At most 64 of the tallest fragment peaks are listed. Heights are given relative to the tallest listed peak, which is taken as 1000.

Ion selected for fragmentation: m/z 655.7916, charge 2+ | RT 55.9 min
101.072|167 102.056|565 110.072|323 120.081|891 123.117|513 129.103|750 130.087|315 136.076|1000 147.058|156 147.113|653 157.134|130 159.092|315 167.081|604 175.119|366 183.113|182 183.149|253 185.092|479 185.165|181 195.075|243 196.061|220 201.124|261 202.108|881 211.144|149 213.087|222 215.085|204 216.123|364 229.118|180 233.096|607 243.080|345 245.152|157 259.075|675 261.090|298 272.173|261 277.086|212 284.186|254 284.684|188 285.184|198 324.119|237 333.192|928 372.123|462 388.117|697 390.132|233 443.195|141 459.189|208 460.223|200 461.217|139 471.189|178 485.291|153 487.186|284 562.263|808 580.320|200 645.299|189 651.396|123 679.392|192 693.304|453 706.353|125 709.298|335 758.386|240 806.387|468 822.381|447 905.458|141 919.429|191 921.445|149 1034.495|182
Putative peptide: EM(ox)EVIMGGDWK (80%); alternatively EMEVIM(ox)GGDWK (15%)
Positional isomers that this scan does not fully resolve.
Organism: Ectocarpus siliculosus
Measured neutral mass: 1309.569 Da
Annotated peaks for the leading candidate: y1 (147.113), y2 (333.192), y5 (562.263), y6 (693.304), y7 (806.387), y8 (905.458), y9 (1034.495), b2 (277.086), y1-H2O (129.103), y1-NH3 (130.087), b2-CH4SO (213.087), b2-H2O (259.075), b3-H2O (388.117), b4-H2O (487.186), a1 (102.056), immonium W (159.092)

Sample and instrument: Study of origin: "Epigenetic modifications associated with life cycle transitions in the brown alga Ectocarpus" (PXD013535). The biological material was derived from Ectocarpus siliculosus. Conditions of this sample: strain: Ec32; material: histones from isolated nuclei; extract: acid-extracted histones, SDS-PAGE gel band, protease digest. Cleavage enzyme: trypsin. The fragmentation method was HCD, and the measurements were made on Q Exactive HF-X.